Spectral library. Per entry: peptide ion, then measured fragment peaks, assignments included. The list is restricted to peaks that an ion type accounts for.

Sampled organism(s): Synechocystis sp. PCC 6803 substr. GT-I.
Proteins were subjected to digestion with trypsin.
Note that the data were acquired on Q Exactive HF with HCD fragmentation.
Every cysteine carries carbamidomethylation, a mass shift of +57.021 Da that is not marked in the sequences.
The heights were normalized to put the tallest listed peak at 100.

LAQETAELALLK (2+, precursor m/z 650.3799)
101.071: 86 [Q immonium]
129.102: 18 [y1-H2O+]
130.086: 19 [y1-NH3+]
147.113: 43 [y1+]
157.134: 72 [a2+]
185.129: 67 [b2+]
200.103: 31 [internal AQ]
258.109: 30 [internal QE]
260.197: 34 [y2+]
313.187: 32 [b3+]
329.146: 14 [internal AQE]
373.281: 27 [y3+]
444.319: 32 [y4+]
549.314: 100 [y10-H2O++]
557.402: 37 [y5+]
558.314: 11 [y10++]
686.444: 36 [y6+]
725.347: 13 [b7-H2O+]
726.334: 12 [b7-NH3+]
757.483: 51 [y7+]
858.531: 95 [y8+]
969.559: 16 [y9-H2O+]
987.573: 84 [y9+]
1098.610: 26 [y10-NH3+]
1115.635: 30 [y10+]
1186.662: 18 [y11+]
Match confidence: 99%

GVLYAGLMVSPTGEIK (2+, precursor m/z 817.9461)
129.102: 18 [a2+]
136.076: 28 [Y immonium]
147.113: 9 [y1+]
157.097: 20 [b2+]
235.108: 8 [internal YA]
249.160: 18 [internal LY-CO]
260.197: 9 [y2+]
270.181: 73 [b3+]
277.155: 12 [internal LY]
292.129: 16 [internal YAG]
385.172: 9 [internal PTGE]
405.213: 16 [internal LYAG]
405.250: 9 [a4+]
433.244: 9 [b4+]
446.262: 8 [y4+]
476.288: 16 [a5+]
504.283: 8 [b5+]
533.309: 7 [a6+]
561.303: 11 [b6+]
644.362: 65 [y6+]
646.395: 8 [a7+]
674.389: 7 [b7+]
731.394: 87 [y7+]
805.430: 7 [b8+]
830.462: 63 [y8+]
961.503: 78 [y9+]
1074.587: 22 [y10+]
1131.608: 100 [y11+]
1202.646: 67 [y12+]
1365.709: 21 [y13+]
Match confidence: 99%